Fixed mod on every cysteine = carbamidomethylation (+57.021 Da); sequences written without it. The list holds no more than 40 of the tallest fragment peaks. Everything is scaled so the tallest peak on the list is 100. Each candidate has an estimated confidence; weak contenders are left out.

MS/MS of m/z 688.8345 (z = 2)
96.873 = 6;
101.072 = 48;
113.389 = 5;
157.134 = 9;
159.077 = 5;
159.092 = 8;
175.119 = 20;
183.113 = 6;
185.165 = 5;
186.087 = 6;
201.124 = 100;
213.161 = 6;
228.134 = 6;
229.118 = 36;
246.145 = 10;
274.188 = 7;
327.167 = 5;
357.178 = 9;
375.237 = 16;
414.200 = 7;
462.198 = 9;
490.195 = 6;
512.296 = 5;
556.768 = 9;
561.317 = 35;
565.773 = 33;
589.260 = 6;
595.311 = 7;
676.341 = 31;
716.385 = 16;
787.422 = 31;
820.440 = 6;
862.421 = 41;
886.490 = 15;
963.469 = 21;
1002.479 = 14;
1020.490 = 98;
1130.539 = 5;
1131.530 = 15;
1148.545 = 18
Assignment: DLQGTWDWTVR [99%]
Mods: none; Formula: C62H89N17O19; Calculated monoisotopic mass: 1375.6521 Da; Mass error: +1.7 ppm; Intensity explained: 77%; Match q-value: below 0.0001; Observed mass: 1375.654 Da; Order taken from the database: D1-L2
Fragment annotation: 101.07 = immonium Q; 159.08 = internal GT; 159.09 = immonium W; 175.12 = y1+; 186.09 = internal QG; 201.12 = a2+; 229.12 = b2+; 274.19 = y2+; 357.18 = b3+; 375.24 = y3+; 414.20 = b4+; 561.32 = y4+; 565.77 = y9-H2O++; 676.34 = y5+; 862.42 = y6+; 963.47 = y7+; 1002.48 = y8-H2O+; 1020.49 = y8+; 1130.54 = y9-H2O+; 1131.53 = y9-NH3+; 1148.55 = y9+

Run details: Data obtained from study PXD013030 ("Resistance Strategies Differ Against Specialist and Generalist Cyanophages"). The sample: organism: Synechococcus; treatment: cyanophage infection. Protein cleavage by trypsin. The instrument in this experiment was Q Exactive; ions were fragmented by HCD.